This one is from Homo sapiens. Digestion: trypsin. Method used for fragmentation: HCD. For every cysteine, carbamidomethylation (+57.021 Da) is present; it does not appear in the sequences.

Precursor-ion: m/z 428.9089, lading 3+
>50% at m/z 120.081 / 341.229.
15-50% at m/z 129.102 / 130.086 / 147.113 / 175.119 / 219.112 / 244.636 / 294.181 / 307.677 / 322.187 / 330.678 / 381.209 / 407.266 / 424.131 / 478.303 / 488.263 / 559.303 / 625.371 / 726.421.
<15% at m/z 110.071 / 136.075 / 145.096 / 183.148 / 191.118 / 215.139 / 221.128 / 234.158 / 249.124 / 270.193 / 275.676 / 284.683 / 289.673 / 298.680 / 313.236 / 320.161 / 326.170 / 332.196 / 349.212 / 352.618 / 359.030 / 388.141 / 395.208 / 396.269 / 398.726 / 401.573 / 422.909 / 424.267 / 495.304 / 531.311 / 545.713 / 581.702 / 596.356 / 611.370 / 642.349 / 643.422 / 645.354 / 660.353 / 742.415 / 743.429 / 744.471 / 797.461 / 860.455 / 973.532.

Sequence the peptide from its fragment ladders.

The 3+ precursor ion, m/z 428.9089, has neutral mass 1283.705 Da.

y ladder from the C-terminus, baseline water + proton = 19.018:
y1 147.113: +128.095 = K
y2 294.181: +147.068 = F
y3 407.266: +113.085 = L/I
y4 478.303: +71.037 = A
y5 625.371: +147.068 = F
y6 726.421: +101.050 = T
y7 797.461: +71.040 = A
Going from the last y ion to the whole peptide (MH+): 487.25 = a gap of unknown composition

The b ladder begins at 1.007 (a proton) and is read from the N-terminus:
b2 270.193: +269.186 = a gap consistent with L/I + R
b3 341.229: +71.036 = A
b4 488.263: +147.034 = M(+15.99)
b5 559.303: +71.040 = A
b6 660.353: +101.050 = T

Result: <269.186>AM[Oxidation]ATFALFK, incomplete where a mass is shown. Mass does not tell L from I, so L stands for either.

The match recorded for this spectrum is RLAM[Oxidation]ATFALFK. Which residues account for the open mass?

RL weighs 269.185, for the gap of 269.186.
Whole peptide: calculated 1283.706 Da, measured 1283.705.

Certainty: 0.99
What each peak is: b3 341.23 | imm F 120.08 | y2 294.18 | y5 625.37 | b4 488.26 | b4^2 244.64 | y1 147.11 | y4 478.30 | b5 559.30 | y1-H2O 129.10 | y3 407.27 | y1-NH3 130.09 | y6 726.42 | b6^2 330.68 | internal FA 219.11 | a5 531.31 | precursor-H2O^3 422.91 | b8-H2O 860.46 | b6 660.35 | b4-CH4SO 424.27 | internal FAL 332.20 | internal ATF 320.16 | b9-H2O 973.53 | b6-CH4SO 596.36 | internal FA-CO 191.12 | internal TF 249.12 | b7-H2O^2 395.21 | b5-CH4SO 495.30 | internal TF-CO 221.13 | b2 270.19 | a3 313.24 | y7 797.46